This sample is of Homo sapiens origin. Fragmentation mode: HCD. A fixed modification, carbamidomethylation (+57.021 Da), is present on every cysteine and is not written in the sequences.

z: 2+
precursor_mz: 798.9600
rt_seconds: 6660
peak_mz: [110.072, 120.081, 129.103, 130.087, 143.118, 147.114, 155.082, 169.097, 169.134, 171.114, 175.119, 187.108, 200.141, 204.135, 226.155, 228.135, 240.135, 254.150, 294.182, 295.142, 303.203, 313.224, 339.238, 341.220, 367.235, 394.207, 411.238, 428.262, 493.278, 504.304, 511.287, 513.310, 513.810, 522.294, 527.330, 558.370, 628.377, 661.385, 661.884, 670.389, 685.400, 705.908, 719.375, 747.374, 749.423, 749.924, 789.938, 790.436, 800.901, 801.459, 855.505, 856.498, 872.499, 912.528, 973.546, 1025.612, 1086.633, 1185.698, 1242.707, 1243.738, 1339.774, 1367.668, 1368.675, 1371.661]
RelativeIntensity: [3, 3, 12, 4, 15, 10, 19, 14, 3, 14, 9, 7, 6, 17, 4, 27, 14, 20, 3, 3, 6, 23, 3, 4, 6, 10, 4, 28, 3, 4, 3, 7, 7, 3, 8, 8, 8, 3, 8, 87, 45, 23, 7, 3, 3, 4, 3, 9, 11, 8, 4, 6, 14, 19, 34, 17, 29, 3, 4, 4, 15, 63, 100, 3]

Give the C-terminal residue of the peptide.
K, that is, lysine.

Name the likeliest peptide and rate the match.
VSAPGVLTAQDRVVGK (high)

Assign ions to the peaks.
147.114,y1
204.135,y2
303.203,y3
558.370,y5
801.459,y7
872.499,y8
973.546,y9
1086.633,y10
1185.698,y11
1242.707,y12
1339.774,y13
670.389,y13++
705.908,y14++
749.423,y15++
187.108,b2
511.287,b6
129.103,y1-H2O
130.087,y1-NH3
661.385,y13-H2O++
661.884,y13-NH3++
169.097,b2-H2O
240.135,b3-H2O
394.207,b5-H2O
493.278,b6-H2O
790.436,precursor-NH3++
254.150,internal-PGV
367.235,internal-PGVL
749.924,y15++ M+1